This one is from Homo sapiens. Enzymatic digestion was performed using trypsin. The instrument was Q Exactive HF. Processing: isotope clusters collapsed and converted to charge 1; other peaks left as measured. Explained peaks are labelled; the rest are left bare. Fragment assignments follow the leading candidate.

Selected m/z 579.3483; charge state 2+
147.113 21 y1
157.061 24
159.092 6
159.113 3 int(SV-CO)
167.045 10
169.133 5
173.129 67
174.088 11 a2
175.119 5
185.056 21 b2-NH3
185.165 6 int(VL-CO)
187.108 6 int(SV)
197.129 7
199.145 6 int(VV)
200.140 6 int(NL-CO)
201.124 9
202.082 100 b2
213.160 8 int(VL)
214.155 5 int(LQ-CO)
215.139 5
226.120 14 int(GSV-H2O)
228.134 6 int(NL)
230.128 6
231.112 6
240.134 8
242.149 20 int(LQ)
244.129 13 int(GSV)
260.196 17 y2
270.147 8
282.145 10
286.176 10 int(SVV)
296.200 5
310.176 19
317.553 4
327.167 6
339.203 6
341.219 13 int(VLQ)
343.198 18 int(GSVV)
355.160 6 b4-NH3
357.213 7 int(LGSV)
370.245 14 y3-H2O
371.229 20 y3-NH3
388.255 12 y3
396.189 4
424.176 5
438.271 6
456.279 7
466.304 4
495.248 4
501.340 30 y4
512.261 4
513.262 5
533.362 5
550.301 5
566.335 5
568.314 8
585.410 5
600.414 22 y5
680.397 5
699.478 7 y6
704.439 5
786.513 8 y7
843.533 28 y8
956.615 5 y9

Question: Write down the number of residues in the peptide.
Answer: The peptide is 11 residues long.

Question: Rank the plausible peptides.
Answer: SNLGSVVLQLK, confident, 99%

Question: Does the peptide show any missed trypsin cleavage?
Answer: Zero.

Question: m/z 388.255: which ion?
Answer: m/z 388.255 represents y3, namely the last 3 residues (QLK), charge 1+.

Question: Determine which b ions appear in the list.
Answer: b2.

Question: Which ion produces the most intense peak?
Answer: That's b2 at m/z 202.082, in other words the first 2 residues (SN), charge 1+.